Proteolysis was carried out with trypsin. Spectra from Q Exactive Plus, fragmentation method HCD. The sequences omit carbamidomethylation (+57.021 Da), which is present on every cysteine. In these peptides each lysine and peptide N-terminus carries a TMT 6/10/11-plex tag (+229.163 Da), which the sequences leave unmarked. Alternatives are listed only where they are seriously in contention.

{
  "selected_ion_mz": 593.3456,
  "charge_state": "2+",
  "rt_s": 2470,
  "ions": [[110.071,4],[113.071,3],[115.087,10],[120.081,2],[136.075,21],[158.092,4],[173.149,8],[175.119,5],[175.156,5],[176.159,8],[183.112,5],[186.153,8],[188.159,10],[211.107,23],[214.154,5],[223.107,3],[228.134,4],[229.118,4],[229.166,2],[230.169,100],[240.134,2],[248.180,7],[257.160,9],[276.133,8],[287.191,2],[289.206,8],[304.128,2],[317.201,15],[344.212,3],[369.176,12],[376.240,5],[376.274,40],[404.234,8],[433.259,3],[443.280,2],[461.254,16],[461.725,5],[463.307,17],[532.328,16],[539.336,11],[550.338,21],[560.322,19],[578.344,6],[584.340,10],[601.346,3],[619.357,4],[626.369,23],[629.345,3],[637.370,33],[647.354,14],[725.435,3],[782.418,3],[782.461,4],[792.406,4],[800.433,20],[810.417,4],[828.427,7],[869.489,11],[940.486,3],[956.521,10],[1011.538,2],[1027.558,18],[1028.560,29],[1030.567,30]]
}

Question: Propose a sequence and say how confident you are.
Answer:
1. SSGVSYK | 99%

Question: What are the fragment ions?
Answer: 376.274 [y1] | 539.336 [y2] | 626.369 [y3] | 725.435 [y4] | 782.461 [y5] | 869.489 [y6] | 317.201 [b1] | 404.234 [b2] | 461.254 [b3] | 560.322 [b4] | 647.354 [b5] | 810.417 [b6] | 629.345 [b5-H2O] | 792.406 [b6-H2O] | 289.206 [a1] | 376.240 [a2] | 433.259 [a3] | 532.328 [a4] | 619.357 [a5] | 782.418 [a6] | 584.340 [precursor-H2O²⁺] | 136.075 [imm Y] | 230.169 [tag ion]

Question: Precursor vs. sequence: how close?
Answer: Against the calculated m/z of 593.3476, the error is -3.4 ppm.

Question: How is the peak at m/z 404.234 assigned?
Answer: The peak at m/z 404.234 belongs to b2, i.e. the first 2 residues (SS), charge 1+.